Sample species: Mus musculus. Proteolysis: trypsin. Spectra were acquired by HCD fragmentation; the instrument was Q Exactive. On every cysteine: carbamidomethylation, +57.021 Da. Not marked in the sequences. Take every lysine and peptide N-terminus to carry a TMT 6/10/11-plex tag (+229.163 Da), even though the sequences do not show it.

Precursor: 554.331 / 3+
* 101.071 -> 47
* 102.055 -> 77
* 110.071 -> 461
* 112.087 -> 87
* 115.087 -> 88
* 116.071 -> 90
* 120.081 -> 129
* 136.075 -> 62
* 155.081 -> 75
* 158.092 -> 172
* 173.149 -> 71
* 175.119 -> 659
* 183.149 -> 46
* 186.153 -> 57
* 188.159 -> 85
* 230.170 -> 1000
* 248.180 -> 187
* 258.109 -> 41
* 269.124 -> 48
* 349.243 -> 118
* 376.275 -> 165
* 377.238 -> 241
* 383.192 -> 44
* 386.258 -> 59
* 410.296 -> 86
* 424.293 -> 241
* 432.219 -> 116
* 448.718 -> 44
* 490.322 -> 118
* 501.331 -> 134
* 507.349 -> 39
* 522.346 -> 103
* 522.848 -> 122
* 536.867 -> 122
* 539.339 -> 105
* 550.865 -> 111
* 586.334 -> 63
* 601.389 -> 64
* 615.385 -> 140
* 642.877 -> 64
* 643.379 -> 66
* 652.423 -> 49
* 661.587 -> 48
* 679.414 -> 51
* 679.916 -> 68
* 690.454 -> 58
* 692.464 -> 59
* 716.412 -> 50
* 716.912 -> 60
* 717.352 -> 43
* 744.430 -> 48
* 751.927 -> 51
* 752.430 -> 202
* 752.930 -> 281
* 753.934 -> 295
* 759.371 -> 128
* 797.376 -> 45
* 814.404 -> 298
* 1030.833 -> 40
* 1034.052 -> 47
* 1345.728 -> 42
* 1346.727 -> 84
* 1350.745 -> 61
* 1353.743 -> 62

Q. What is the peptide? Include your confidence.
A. FIKPGVEQER
Reliability: 0.99

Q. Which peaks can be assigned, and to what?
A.
- Q immonium, 101.07
- E immonium, 102.06
- R-NH3 immonium, 112.09
- F immonium, 120.08
- y1-NH3, 158.09
- y1, 175.12
- cleaved tag, 230.17
- a1, 349.24
- b1, 377.24
- int. PGVE, 383.19
- b3++, 424.29
- y3, 432.22
- b2, 490.32
- b5++, 501.33
- b6++, 550.87
- y8++, 586.33
- b7++, 615.39
- y9++, 642.88
- y9++ 13C, 643.38
- b8++, 679.41
- b8++ 13C, 679.92
- y6, 717.35
- y7-NH3, 797.38
- y7, 814.40

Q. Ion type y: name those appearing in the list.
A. y1, y3, y6, y7, y8 and y9.